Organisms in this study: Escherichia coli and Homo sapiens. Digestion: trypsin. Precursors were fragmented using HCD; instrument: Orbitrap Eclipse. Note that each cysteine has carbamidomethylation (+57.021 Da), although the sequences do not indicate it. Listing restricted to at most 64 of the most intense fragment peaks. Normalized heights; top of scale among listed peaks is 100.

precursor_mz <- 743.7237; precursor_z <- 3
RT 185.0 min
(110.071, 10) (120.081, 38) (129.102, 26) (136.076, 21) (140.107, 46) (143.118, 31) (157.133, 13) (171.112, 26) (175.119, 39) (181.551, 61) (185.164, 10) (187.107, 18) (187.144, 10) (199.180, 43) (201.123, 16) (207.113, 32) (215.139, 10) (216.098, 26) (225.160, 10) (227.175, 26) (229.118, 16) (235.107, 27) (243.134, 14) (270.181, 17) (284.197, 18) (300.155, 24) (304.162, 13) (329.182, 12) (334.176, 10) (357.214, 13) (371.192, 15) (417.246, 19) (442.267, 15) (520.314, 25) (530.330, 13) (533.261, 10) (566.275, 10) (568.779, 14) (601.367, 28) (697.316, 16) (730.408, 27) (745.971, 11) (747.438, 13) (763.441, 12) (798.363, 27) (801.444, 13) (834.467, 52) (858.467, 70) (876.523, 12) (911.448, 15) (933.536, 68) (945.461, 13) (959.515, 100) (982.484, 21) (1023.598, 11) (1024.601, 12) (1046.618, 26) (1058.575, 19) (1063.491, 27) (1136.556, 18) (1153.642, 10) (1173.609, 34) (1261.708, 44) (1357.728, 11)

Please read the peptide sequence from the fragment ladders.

The precursor at m/z 743.7237, charge 3+, has a neutral mass of 2228.149 Da.

y ladder, read from the C-terminal end, beginning with water plus a proton (19.018):
y1 175.119: +156.101 = R
y2 304.162: +129.043 = E
y3 417.246: +113.084 = L/I
y4 530.330: +113.084 = L/I
y5 601.367: +71.037 = A
y6 730.408: +129.041 = E
y7 801.444: +71.036 = A
y8 858.467: +57.023 = G
y9 959.515: +101.048 = T
y10 1058.575: +99.060 = V
y11 1173.609: +115.034 = D
y? 1357.728: +184.119 = a mass that would fit A + L/I
Taking the last y ion from MH+ leaves 871.43 = a stretch of undetermined residues

The b ions, taken from the N-terminus, build up from a proton (1.007):
b2 171.112: +170.105 = a mass that would fit A + V, or G + L/I
b3 270.181: +99.069 = V
b4 357.214: +87.033 = S

Across the two ladders, b 357.214 to the complement of y 1357.728: 515.22 = a stretch of undetermined residues

Reading, N- to C-terminus: [170.105 Da]VS[515.22 Da][184.119 Da]DVTGAEALLER (unresolved stretches are given as masses). Read L as L or I.

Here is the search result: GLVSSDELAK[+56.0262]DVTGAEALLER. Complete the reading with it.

- GL: calculated 170.106, observed 170.105
- SDELA: calculated 515.223, observed 515.22
- K[+56.0262]: calculated 184.121, observed 184.119
Total: 2228.154 Da calculated, 2228.149 Da from the precursor.

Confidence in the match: good, 90%
Fragment matches:
175.119  y1 +R
304.162  y2 +E
417.246  y3 +L
530.330  y4 +L
601.367  y5 +A
730.408  y6 +E
801.444  y7 +A
858.467  y8 +G
959.515  y9 +T
1058.575  y10 +V
1173.609  y11 +D
1357.728  y12 +K[+56.0262]
171.112  b2 +GL
270.181  b3 +V
357.214  b4 +S
143.118  a2
329.182  int VTGA
371.192  int AK[+56.0262]D